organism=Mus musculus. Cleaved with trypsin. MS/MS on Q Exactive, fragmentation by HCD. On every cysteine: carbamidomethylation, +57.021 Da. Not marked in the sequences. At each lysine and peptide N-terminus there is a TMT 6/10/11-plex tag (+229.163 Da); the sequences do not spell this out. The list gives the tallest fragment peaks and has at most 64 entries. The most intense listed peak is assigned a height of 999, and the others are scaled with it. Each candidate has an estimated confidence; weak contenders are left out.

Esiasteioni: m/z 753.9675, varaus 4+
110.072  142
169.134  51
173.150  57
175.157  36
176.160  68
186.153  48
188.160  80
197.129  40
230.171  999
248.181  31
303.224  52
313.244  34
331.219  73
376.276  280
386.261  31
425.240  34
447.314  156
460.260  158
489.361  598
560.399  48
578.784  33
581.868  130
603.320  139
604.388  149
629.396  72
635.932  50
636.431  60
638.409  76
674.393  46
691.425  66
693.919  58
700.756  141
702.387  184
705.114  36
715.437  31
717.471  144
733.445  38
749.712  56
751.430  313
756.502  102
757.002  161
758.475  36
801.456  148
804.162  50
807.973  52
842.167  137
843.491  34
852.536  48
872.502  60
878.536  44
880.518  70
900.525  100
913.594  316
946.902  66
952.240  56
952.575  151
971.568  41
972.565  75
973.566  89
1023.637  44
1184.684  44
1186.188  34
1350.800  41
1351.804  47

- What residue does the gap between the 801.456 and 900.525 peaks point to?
  Difference 99.069, in line with valine (V) (residue mass 99.068).

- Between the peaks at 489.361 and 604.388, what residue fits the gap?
  The spacing comes out at 115.027. That corresponds to aspartate (D), residue mass 115.027.

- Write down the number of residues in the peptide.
  Peptide length = 18 residues.

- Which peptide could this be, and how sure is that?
  TEE[Methyl]VVVKEDLQKPVLDLK, 85%; something unlisted, 15%

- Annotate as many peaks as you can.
  169.134 PV-CO internal | 197.129 PV internal | 230.171 intact tag | 303.224 a1 | 331.219 b1 | 376.276 y1 | 425.240 PVLD internal | 460.260 b2 | 489.361 y2 | 603.320 b3 | 604.388 y3 | 629.396 b7 2+ | 635.932 y7 2+ | 636.431 y7 2+ M+1 | 674.393 a4 | 693.919 b8 2+ | 700.756 b12 3+ | 702.387 b4 | 705.114 y12 3+ | 717.471 y4 | 749.712 precursor-NH3 4+ | 751.430 b9 2+ | 756.502 y9 2+ | 757.002 y9 2+ M+1 | 801.456 b5 | 807.973 b10 2+ | 842.167 b16 3+ | 878.536 y11 2+ | 900.525 b6 | 913.594 y6

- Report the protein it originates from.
  Titin (Ttn, A2ASS6), residues 19978 to 19995.

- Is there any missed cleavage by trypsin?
  1, located after K7.